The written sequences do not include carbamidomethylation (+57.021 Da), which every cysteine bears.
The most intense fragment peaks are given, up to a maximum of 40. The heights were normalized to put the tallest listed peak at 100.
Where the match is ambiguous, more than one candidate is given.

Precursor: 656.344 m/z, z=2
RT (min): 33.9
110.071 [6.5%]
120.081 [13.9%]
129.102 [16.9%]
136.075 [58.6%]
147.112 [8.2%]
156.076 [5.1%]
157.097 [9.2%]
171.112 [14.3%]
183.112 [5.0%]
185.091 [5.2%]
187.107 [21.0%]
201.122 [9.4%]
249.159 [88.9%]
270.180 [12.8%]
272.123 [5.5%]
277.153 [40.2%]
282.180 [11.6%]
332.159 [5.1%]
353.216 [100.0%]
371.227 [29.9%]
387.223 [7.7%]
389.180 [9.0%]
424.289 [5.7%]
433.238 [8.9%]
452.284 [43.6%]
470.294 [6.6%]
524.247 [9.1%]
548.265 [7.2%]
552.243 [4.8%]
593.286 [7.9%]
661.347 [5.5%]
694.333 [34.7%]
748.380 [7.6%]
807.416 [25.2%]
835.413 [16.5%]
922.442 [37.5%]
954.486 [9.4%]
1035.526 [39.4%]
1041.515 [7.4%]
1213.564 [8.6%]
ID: YIISSSIDNTAK - low, 50%; alternatively YLISSSIDNTAK - low, 50%
Measured neutral mass: 1310.673 Da
Assignments under the best match:
110.071 [6.5%] = ?
120.081 [13.9%] = ?
129.102 [16.9%] = y(1)-H2O
136.075 [58.6%] = imm(Y)
147.112 [8.2%] = y(1)
156.076 [5.1%] = ?
157.097 [9.2%] = ?
171.112 [14.3%] = ?
183.112 [5.0%] = ?
185.091 [5.2%] = ?
187.107 [21.0%] = ?
201.122 [9.4%] = y(2)-NH3
249.159 [88.9%] = a(2)
270.180 [12.8%] = ?
272.123 [5.5%] = ?
277.153 [40.2%] = b(2)
282.180 [11.6%] = ?
332.159 [5.1%] = ?
353.216 [100.0%] = ?
371.227 [29.9%] = ?
387.223 [7.7%] = ?
389.180 [9.0%] = ?
424.289 [5.7%] = ?
433.238 [8.9%] = y(4)
452.284 [43.6%] = ?
470.294 [6.6%] = ?
524.247 [9.1%] = ?
548.265 [7.2%] = y(5)
552.243 [4.8%] = ?
593.286 [7.9%] = ?
661.347 [5.5%] = y(6)
694.333 [34.7%] = ?
748.380 [7.6%] = y(7)
807.416 [25.2%] = ?
835.413 [16.5%] = y(8)
922.442 [37.5%] = y(9)
954.486 [9.4%] = ?
1035.526 [39.4%] = y(10)
1041.515 [7.4%] = ?
1213.564 [8.6%] = ?

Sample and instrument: The sample analysed here came from Actinia fragacea. Sample details: extract: SDT buffer protein extract, trypsin digest. Digest: trypsin. Spectrometer: Q Exactive HF.